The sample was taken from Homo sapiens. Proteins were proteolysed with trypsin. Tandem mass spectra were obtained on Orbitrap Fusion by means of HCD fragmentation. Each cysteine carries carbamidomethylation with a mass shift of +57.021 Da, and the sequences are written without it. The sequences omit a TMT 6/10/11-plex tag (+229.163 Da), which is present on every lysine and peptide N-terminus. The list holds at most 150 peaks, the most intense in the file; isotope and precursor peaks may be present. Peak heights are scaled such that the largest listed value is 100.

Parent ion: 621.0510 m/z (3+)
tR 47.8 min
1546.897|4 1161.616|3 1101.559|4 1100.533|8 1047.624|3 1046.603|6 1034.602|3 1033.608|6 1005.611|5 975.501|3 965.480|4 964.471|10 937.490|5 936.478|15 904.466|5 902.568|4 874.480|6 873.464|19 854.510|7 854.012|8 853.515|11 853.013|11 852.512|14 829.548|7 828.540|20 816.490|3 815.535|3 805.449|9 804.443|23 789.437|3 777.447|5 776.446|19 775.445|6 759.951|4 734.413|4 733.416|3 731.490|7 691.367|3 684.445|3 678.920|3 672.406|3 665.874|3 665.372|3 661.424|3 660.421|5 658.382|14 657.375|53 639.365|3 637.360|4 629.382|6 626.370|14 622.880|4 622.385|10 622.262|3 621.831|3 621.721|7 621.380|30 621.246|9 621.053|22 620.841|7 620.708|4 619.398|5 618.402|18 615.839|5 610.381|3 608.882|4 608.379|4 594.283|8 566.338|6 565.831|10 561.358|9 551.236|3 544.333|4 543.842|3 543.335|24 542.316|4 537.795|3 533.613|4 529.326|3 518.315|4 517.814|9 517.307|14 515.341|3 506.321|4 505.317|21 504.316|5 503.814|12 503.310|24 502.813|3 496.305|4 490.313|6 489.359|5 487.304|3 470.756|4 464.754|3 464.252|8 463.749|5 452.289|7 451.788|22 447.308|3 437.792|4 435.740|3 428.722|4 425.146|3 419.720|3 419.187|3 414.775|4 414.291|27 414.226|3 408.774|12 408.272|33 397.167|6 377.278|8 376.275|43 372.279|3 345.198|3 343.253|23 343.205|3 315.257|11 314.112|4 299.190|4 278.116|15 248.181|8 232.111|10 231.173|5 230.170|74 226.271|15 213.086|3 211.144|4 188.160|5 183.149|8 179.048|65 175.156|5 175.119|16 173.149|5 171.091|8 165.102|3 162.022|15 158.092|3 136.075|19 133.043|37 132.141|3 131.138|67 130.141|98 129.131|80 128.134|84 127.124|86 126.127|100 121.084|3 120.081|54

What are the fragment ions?
m/z 376.275: y1 +K
m/z 505.317: y2 +E
m/z 618.402: y3 +L
m/z 731.490: y4 +L
m/z 828.540: y5 +P
m/z 414.775: y5++
m/z 1046.603: y7 +SM
m/z 759.951: y9++ +KD
m/z 343.253: b1 +I
m/z 815.535: b3 +KD
m/z 408.272: b3++
m/z 902.568: b4 +S
m/z 451.788: b4++
m/z 1033.608: b5 +M
m/z 517.307: b5++
m/z 565.831: b6++ +P
m/z 678.920: b8++ +LL
m/z 487.304: y2-H2O
m/z 315.257: a1
m/z 1005.611: a5
m/z 621.053: precursor+++
m/z 691.367: KDSM internal
m/z 230.170: tag ion
m/z 126.127: tag reporter
m/z 127.124: tag reporter
m/z 128.134: tag reporter
m/z 129.131: tag reporter
m/z 130.141: tag reporter
m/z 131.138: tag reporter
m/z 132.141: tag reporter M+1
m/z 231.173: tag ion M+1
m/z 377.278: y1 M+1
m/z 408.774: b3++ M+1
m/z 452.289: b4++ M+1
m/z 506.321: y2 M+1
m/z 517.814: b5++ M+1
m/z 518.315: b5++ M+2
m/z 829.548: y5 M+1

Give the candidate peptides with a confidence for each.
IKDSMPLLEK
Confidence: secure, 99%

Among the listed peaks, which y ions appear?
y1, y2, y3, y4, y5, y7 and y9.

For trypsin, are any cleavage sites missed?
The chain stayed uncut after K2, which makes 1.

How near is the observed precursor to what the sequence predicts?
Expected m/z 621.0527; deviation -2.7 ppm.